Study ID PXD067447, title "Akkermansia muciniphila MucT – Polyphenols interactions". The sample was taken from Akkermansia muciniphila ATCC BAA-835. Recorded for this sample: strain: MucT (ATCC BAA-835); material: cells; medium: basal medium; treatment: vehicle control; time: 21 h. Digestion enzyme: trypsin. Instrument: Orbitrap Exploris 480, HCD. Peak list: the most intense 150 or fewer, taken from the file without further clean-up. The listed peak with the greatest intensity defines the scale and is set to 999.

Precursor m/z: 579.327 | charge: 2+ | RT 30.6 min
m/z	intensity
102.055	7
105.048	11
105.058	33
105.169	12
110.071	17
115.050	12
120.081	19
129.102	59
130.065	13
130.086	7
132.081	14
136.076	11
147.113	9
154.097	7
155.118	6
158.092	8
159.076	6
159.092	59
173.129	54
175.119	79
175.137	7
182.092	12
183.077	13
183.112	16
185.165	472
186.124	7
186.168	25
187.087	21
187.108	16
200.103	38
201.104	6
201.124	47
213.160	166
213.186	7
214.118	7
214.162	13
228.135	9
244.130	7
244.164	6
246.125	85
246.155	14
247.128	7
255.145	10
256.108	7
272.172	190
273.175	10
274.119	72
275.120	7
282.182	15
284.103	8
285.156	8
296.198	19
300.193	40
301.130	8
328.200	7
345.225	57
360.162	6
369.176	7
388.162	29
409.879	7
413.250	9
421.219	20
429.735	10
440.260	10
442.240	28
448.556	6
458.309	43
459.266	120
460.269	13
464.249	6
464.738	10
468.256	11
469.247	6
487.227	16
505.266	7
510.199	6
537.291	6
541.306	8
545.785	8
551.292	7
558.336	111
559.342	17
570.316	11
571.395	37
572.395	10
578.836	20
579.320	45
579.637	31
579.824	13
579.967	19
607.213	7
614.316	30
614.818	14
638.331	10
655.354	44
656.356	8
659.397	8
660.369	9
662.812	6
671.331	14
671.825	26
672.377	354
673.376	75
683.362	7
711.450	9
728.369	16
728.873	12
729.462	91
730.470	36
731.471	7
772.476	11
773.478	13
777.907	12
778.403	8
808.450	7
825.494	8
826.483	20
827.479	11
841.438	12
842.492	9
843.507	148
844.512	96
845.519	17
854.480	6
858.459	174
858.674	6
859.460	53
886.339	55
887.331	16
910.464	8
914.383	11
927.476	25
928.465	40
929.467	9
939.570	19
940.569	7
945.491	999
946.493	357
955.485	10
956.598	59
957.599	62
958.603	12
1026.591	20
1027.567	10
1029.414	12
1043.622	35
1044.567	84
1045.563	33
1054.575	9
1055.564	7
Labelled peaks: y1 at 175.12 | y3 at 345.23 | y4 at 459.27 | y5 at 558.34 | y6 at 672.38 | y7 at 858.46 | y7++ at 429.74 | y8 at 945.49 | y9 at 1044.57 | b2 at 213.16 | b3 at 300.19 | y1-NH3 at 158.09 | y3-NH3 at 328.20 | y4-NH3 at 442.24 | y5-NH3 at 541.31 | y6-NH3 at 655.35 | y7-NH3 at 841.44 | y7-NH3++ at 421.22 | y8-H2O at 927.48 | y8-NH3 at 928.47 | y8-NH3++ at 464.74 | b3-H2O at 282.18 | b4-H2O at 468.26 | a2 at 185.17 | p-H2O++ at 570.32 | internal NV-CO at 186.12 | internal VS at 187.11 | internal NV at 214.12 | internal SW-CO at 246.13 | internal SW-H2O at 256.11 | internal SW at 274.12 | internal NGL at 285.16 | internal WN at 301.13 | internal SWN at 388.16 | internal VSWN at 487.23 | immonium W at 159.09 | a2 13C at 186.17 | b2 13C at 214.16 | internal SW-CO 13C at 247.13 | internal SW 13C at 275.12 | y4 13C at 460.27 | y5 13C at 559.34 | y6-NH3 13C at 656.36 | y6 13C at 673.38 | y7 13C at 859.46 | y8-NH3 13C at 929.47 | y8 13C at 946.49 | y9 13C at 1045.56
Proposed peptide: LVSWNVNGLR
How sure: confident
Mods: none | Explained intensity: 65% | Cleavages seen: 8 of 9 | Protein's organism: Akkermansia muciniphila | Observed mass: 1156.639 Da | Residues the ladder does not order: G8-L9
Probable second peptide in the scan: LSLNGTIIVAR (2+, m/z 578.86): b2 at 201.12 | y2 at 246.16 | y4 at 458.31 | y5 at 571.40 | y7 at 729.46 | y8 at 843.51 | y10 at 1043.62